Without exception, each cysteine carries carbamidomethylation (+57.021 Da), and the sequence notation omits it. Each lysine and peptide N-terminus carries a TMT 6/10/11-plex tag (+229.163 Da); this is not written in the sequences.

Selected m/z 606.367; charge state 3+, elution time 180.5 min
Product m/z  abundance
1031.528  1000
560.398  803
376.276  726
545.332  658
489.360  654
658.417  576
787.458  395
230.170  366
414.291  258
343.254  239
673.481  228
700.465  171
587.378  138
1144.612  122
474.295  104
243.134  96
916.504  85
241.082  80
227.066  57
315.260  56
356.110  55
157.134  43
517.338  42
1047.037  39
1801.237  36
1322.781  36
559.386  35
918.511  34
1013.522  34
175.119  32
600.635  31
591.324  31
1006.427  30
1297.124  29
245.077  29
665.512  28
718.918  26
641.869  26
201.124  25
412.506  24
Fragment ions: y1 +K 376.276, y2 +L 489.360, y3 +A 560.398, y4 +L 673.481, b1 +L 343.254, b2 +A 414.291, b3 +M 545.332, b4 +L 658.417, b5 +E 787.458, b6 +E 916.504, b7 +D 1031.528, b8 +L 1144.612, b7-H2O 1013.522, a1 315.260, a3 517.338, ED-H2O internal 227.066, LE internal 243.134, ED internal 245.077, tag ion 230.170
Candidate peptides:
#1 LAMLEEDLLALK (confidence 0.99)
Mods: only the fixed ones
Molecular formula: C77[13C]8H147N15[15N]2O23S
Calculated monoisotopic mass: 1816.0786 Da
Explained intensity: 86%
Source protein: 3-hydroxyisobutyryl-CoA hydrolase, mitochondrial (HIBCH, Q6NVY1)
Taxon: Homo sapiens
Measured neutral mass: 1816.079 Da
Order taken from the database: none

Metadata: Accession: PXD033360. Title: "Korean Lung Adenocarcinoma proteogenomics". Sample from Homo sapiens. Recorded for this sample: material: lung tissue; clinical group: never-smoker lung adenocarcinoma without EGFR or ALK alteration; extract: tryptic peptides, high-pH reversed-phase fraction, global proteome; fraction: 7. Protease used: trypsin. The fragmentation method was HCD, and the measurements were made on Q Exactive.